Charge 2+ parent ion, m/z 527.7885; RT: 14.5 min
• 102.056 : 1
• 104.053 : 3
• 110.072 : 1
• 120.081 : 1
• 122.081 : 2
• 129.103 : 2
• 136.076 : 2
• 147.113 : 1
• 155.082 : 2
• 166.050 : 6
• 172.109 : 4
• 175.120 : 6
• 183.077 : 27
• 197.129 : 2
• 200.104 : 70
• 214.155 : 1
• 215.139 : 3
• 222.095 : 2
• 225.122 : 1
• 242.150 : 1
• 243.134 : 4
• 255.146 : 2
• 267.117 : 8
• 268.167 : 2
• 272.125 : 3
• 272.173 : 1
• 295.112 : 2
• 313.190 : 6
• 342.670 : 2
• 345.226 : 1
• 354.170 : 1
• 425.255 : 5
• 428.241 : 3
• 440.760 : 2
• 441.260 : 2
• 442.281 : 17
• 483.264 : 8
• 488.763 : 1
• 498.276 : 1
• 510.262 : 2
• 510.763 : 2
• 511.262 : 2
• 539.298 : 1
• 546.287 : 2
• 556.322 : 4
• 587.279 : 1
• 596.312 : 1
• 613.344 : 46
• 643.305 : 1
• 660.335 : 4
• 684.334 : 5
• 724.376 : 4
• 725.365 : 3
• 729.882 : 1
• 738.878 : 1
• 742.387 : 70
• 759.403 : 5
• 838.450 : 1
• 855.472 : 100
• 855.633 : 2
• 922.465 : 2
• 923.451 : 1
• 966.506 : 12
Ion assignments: y1 +R at 175.120; y3 +GL at 345.226; y4 +P at 442.281; y5 +N at 556.322; y6 +G at 613.344; y7 +E at 742.387; y8 +I at 855.472; y8++ at 428.241; b2 +AQ at 200.104; b3 +I at 313.190; y4-NH3 at 425.255; y5-NH3 at 539.298; y6-NH3 at 596.312; y7-H2O at 724.376; y7-NH3 at 725.365; y8-NH3 at 838.450; y9-NH3 at 966.506; y9-H2O++ at 483.264; b2-NH3 at 183.077; a2 at 172.109; int PG at 155.082; int QI-CO at 214.155; int IE-CO at 215.139; int IE-H2O at 225.122; int QI at 242.150; int IE at 243.134; int PGL at 268.167; immonium E at 102.056
Ranked matches: {"AQIEGNPGLR": "99%"}
Molecular formula: C44H75N15O15
Calculated mass: 1053.5567 Da
Precursor mass error: +5.4 ppm
Backbone bonds with an ion: 7 of 9
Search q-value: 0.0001
Neutral mass: 1053.562 Da

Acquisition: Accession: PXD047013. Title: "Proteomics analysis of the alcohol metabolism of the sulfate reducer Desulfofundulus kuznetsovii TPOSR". Species: Desulfofundulus sp. TPOSR. Conditions of this sample: strain: TPOSR (DSM 110707); genome: GCF_011393055.1; material: cells; treatment: lactate (20 mM) as electron donor; time: mid-exponential phase. Digestion enzyme: trypsin. The mass spectrometer used was Orbitrap Exploris 480, with HCD as the fragmentation method.